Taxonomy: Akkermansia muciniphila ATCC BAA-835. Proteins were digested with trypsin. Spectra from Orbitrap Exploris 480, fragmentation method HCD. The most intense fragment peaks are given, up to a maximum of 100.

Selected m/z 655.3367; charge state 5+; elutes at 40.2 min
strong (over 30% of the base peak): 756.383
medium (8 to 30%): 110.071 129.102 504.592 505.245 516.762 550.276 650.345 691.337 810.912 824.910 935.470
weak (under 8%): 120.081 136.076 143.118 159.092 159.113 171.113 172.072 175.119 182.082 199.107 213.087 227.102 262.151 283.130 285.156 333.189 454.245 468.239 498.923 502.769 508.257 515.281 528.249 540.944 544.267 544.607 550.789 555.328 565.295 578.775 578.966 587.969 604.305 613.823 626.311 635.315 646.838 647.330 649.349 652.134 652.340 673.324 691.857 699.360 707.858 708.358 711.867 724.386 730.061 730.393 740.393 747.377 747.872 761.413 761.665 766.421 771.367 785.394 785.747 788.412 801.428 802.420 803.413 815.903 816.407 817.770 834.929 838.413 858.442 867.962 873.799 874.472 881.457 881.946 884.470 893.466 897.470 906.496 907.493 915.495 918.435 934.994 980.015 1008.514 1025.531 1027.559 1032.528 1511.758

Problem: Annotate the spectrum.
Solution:
imm(H): 110.071
imm(F): 120.081
imm(Y): 136.076
y1: 175.119
int(PD): 213.087
y2: 262.151
b13(3+): 504.592
b9(2+): 528.249
b10(2+): 578.775
b15(3+): 587.969
b11-18(2+): 626.311
b11(2+): 635.315
y10(2+): 650.345
b12(2+): 691.857
y11(2+): 707.858
y11(2+) iso1: 708.358
b13-18(2+): 747.377
b13-17(2+): 747.872
b13(2+): 756.383
b7: 771.367
y19(3+): 785.747
b14-18(2+): 815.903
b14-17(2+): 816.407
b14(2+): 824.910
b15(2+): 881.457
b8: 918.435
b13: 1511.758

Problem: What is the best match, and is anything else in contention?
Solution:
* AAEDRDLFHTLIEHIPDSIYFKNRESR: 0.99
Likely co-fragmented peptide: FILHYNFPPFSVGDTGR (3+, m/z 656.33): y3 333.189, y6 604.305, y7 691.337, b6 788.412, y8 838.413, b8 1032.528